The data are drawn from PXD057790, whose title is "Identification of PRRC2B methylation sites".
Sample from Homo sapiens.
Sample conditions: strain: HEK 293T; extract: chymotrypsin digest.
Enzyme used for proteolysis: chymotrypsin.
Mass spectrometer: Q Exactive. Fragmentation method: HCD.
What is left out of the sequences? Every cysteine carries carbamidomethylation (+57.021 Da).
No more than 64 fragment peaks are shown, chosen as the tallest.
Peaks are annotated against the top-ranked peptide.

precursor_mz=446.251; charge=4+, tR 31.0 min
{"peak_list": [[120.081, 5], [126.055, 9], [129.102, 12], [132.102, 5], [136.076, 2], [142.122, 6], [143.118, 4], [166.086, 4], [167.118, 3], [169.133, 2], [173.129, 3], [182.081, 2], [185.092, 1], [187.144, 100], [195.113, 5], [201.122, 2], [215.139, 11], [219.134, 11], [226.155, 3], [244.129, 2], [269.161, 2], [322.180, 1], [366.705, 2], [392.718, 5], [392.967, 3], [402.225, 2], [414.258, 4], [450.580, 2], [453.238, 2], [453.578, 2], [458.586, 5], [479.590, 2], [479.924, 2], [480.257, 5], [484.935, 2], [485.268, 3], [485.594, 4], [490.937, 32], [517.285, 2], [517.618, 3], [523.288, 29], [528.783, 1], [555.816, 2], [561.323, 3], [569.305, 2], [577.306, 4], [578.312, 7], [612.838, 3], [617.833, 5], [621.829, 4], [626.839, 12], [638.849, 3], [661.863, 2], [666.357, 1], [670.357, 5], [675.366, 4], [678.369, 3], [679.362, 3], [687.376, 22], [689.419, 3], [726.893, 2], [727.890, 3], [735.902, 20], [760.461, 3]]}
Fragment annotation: y1 (132.102) | y2 (219.134) | y5 (561.323) | y6 (689.419) | y7 (760.461) | y11^2+ (638.849) | y12^2+ (687.376) | y12^3+ (458.586) | y13^2+ (735.902) | y13^3+ (490.937) | y14^3+ (523.288) | y14^4+ (392.718) | b2 (215.139) | y2-18 (201.122) | y12-18^2+ (678.369) | y13-18^2+ (726.893) | a2 (187.144) | int(PP-28) (167.118) | int(PP) (195.113) | int(PK) (226.155) | int(KD) (244.129) | y14^4+ 13C (392.967)
Peptide candidates:
* TIPPPKEQMAKDKVSL (prob. 99%)
Modifications: none | Bonds covered: 9 of 15 | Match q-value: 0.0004 | Order not fixed by the main ion series: T1-I2, K6-M9, D12-V14